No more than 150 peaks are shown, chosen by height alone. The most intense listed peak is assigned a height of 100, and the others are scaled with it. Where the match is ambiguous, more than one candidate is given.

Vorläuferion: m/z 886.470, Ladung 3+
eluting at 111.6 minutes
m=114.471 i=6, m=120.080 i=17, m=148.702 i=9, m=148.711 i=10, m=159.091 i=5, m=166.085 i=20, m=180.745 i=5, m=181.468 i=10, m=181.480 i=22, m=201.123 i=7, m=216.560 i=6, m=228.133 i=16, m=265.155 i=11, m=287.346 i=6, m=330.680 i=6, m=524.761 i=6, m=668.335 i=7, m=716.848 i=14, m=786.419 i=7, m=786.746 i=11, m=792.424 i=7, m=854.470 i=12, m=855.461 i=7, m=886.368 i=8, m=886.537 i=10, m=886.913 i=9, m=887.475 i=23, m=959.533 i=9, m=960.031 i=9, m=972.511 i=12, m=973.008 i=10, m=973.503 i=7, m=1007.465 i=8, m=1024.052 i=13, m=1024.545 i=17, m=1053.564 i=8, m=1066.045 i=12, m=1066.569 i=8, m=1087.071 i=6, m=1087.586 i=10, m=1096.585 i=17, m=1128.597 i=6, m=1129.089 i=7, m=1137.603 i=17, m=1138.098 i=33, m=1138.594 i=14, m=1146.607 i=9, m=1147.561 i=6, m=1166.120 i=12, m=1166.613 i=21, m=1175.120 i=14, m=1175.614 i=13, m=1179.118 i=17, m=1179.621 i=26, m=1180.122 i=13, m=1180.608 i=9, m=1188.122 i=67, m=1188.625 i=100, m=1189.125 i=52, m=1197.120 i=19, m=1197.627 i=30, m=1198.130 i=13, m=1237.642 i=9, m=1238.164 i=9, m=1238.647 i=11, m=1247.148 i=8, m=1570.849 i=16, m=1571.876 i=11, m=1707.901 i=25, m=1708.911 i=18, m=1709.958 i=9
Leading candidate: LNSVQSSERPLFLVHPIEGSTTVF
Reliability: 90%
Elemental formula: C120H189N31O37
Calculated mass: 2656.3861 Da
Intensity explained: 56%
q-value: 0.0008
Protein: Fatty acid synthase (FASN, P49327)
Position in protein: 2234-2257
Species: Homo sapiens
Ions assigned:
m/z 1188.625: b22-H2O++ M+1
m/z 1188.122: b22-H2O++
m/z 1189.125: b22-H2O++ M+2
m/z 1138.098: b21-NH3++
m/z 1197.627: b22++ M+1
m/z 1707.901: b15
m/z 166.085: y1
m/z 1197.120: b22++
m/z 1708.911: b15 M+1
m/z 1024.545: b18++ M+1
m/z 120.080: imm(F)
m/z 1137.603: b21-H2O++
m/z 1570.849: b14
m/z 228.133: b2
m/z 1138.594: b21-NH3++ M+1
m/z 1024.052: b18++
m/z 1198.130: b22++ M+2
m/z 854.470: b15++
m/z 265.155: y2
m/z 1087.586: b20-NH3++
m/z 1238.164: b23-NH3++
m/z 960.031: b17++ M+1
m/z 959.533: b17++
m/z 1146.607: b21++
m/z 1237.642: b23-H2O++
m/z 201.123: internal-TV
m/z 1087.071: b20-H2O++

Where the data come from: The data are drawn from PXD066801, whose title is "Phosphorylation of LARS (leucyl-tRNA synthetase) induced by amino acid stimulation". Taxon: Homo sapiens. The sample: strain: HEK293T; material: cells; genotype: overexpression of FLAG-tagged LARS; extract: anti-FLAG affinity purification, in-gel digest of LARS band. The protease here was trypsin. Acquisition was done on Orbitrap Eclipse.